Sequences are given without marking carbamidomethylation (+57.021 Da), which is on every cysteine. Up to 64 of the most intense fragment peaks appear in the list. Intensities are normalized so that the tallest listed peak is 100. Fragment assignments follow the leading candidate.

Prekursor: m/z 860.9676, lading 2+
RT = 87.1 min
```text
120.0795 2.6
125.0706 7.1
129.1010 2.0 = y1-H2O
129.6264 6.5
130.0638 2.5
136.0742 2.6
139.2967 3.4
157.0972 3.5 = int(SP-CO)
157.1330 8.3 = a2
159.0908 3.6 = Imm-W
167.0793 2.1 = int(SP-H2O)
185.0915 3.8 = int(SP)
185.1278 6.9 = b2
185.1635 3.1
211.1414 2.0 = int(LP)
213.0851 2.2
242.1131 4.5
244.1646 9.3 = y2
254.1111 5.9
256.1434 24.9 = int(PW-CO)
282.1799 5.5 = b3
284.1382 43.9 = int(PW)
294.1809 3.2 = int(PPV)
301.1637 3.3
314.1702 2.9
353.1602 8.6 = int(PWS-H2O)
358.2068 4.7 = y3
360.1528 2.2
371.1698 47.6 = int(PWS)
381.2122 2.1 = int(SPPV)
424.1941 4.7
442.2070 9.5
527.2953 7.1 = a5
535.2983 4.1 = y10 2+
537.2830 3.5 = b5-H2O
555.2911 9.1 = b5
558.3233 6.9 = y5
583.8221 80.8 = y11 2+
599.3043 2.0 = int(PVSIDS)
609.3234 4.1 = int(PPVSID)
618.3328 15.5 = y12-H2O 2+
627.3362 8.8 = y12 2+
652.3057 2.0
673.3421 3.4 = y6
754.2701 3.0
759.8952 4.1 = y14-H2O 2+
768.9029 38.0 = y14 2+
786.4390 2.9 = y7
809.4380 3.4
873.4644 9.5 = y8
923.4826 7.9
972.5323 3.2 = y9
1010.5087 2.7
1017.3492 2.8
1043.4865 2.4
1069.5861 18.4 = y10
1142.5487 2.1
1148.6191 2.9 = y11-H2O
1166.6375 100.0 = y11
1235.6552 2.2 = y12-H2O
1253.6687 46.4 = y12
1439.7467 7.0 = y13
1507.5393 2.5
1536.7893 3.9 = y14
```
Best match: ALPWSPPVSIDSINPK
Probability: 99%
Chemical formula: C80H125N19O23
Calculated monoisotopic mass: 1719.9196 Da
Precursor mass error: +0.6 ppm
Intensity explained: 86%
Backbone bonds with an ion: 12 of 15
Protein match: alanine transaminase (AXG93_4620s2190, A0A176VX62)
Position in protein: 47-62
Taxon: Marchantia polymorpha
Precursor neutral mass: 1719.921 Da
Peptide ends: one end was not made by the enzyme
Order not shown by the fragments: A1-L2, S12-I13, P15-K16

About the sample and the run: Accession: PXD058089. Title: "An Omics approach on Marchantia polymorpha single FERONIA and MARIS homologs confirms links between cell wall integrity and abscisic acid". The sample is from Marchantia polymorpha. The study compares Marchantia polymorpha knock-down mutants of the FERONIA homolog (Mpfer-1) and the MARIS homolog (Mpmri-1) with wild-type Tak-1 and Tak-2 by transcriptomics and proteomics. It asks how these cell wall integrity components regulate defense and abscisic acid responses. The sample: run type: fraction series; material: thallus with rhizoids; pooled conditions: Tak-1, Tak-2, Mpfer-1, Mpmri-1; extract: strong cation exchange fractionation; fraction: SCX fraction 7. Digestion enzyme: trypsin. Mass spectrometer: Q Exactive Plus. Fragmentation method: HCD.